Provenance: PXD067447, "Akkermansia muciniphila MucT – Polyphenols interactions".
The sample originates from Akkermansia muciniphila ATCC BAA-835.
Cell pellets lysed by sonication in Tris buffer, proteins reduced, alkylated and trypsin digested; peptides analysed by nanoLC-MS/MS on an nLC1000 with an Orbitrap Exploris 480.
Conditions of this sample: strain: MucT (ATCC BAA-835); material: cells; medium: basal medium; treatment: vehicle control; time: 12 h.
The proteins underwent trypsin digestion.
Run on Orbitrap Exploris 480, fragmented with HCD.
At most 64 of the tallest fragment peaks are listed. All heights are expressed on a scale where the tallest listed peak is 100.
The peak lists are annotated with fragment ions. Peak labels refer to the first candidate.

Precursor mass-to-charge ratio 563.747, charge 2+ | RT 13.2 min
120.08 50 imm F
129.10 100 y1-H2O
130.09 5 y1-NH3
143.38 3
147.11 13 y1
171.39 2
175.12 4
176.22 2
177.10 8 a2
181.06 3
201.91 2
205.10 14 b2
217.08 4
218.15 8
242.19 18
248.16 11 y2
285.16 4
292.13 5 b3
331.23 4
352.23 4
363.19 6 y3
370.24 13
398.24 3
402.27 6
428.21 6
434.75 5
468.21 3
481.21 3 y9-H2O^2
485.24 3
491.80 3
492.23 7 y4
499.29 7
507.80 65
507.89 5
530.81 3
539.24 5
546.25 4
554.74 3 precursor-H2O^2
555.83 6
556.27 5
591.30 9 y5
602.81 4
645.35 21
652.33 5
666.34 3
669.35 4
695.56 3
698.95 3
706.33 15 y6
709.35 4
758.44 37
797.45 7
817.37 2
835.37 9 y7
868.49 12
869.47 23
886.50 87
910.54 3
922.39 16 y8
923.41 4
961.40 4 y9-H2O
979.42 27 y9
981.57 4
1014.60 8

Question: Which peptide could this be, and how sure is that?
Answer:
1) FGSEDVEDTK, firm, 99%
Likely interfering peptide: IKQINEALAK (2+), giving y2 218.15, b2 242.19, y3 331.23, b3 370.24, y4 402.27, y6 645.35, y7 758.44, b7 797.45, y8 886.50, b8 910.54, b9 981.57, y9 1014.60